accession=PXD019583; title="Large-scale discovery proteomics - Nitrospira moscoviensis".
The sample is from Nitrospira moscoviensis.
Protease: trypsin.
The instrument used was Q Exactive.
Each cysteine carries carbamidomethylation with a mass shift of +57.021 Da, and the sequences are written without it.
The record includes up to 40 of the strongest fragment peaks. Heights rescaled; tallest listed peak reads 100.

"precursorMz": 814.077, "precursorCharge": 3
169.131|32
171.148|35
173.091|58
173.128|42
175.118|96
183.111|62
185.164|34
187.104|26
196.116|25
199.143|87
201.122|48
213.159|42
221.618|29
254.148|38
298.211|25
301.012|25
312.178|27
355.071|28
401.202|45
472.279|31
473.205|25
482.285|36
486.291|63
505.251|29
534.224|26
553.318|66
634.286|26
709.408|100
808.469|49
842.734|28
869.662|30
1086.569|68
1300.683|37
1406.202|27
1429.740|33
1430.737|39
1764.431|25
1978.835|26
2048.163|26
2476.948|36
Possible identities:
#1 VTAEVMGSHVETLYDVGVAGLHR (very high, 99%)
Mods: none | Elemental formula: C106H170N30O34S | Monoisotopic mass: 2439.2216 Da | Matched intensity: 52% | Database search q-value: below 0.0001 | From protein: PurE domain-containing protein (NITMOv2_0481, A0A0K2G8K9) | Residues: 138-160 | Neutral mass: 2439.209 Da | Residues the ladder does not order: V1-T2, A3-E4, V5-V10, T12-L13, Y14-D15, G17-V18, G20-L21
Peak identities:
175.118 y1 +R
312.178 y2 +H
482.285 y4 +GL
553.318 y5 +A
709.408 y7 +GV
808.469 y8 +V
1086.569 y10 +YD
1300.683 y12 +TL
1429.740 y13 +E
201.122 b2 +VT
401.202 b4 +AE
183.111 b2-H2O
254.148 b3-H2O
173.128 a2
173.091 internal-TA
1430.737 y13 iso1